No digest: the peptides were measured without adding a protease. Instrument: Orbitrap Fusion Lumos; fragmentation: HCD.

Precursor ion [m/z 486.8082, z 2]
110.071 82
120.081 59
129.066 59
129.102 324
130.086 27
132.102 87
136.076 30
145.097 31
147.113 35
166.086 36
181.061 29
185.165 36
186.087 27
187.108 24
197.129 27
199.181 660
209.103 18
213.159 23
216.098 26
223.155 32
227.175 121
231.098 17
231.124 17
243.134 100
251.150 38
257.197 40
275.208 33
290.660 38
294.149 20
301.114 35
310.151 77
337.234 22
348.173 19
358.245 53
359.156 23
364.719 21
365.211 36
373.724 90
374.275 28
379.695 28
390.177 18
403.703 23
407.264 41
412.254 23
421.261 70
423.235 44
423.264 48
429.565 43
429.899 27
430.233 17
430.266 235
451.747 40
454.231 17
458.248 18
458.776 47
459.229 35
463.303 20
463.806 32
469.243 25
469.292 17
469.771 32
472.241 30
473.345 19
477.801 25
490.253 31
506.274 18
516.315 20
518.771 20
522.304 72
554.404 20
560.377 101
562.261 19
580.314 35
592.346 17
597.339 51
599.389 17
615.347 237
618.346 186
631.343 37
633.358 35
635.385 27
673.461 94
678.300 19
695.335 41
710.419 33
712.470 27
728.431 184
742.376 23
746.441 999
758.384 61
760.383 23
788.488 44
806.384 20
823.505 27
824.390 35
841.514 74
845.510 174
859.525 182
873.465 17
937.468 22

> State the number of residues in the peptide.
Residues: 9.

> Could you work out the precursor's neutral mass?
Computed: 971.602 Da. Method: (m/z − 1.00728) × 2.

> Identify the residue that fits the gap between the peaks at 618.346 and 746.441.
The interval measures 128.095 and matches lysine (K), residue mass 128.095.

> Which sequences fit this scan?
LIKKAGTEL (99%)

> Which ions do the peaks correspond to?
129.066 (int. AG), 132.102 (y1), 199.181 (a2), 227.175 (b2), 231.098 (int. TE), 243.134 (y2-H2O), 257.197 (int. KK), 359.156 (int. AGTE), 364.719 (y7-H2O++), 365.211 (y7-NH3++), 373.724 (y7++), 412.254 (b8-H2O++), 421.261 (b8++), 430.266 (y8++), 472.241 (y5-H2O), 477.801 (precursor-H2O++), 490.253 (y5), 554.404 (b5), 618.346 (y6), 712.470 (b7), 728.431 (y7-H2O), 746.441 (y7), 823.505 (b8-H2O), 841.514 (b8), 859.525 (y8)

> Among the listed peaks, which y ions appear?
y1, y5, y6, y7 and y8.

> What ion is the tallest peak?
Identity of m/z 746.441: y7 - the last 7 residues (KKAGTEL), charge 1+.

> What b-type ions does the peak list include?
b2, b5, b7 and b8.

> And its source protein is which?
Apolipoprotein A-II (APOA2, P02652), residues 75 to 83.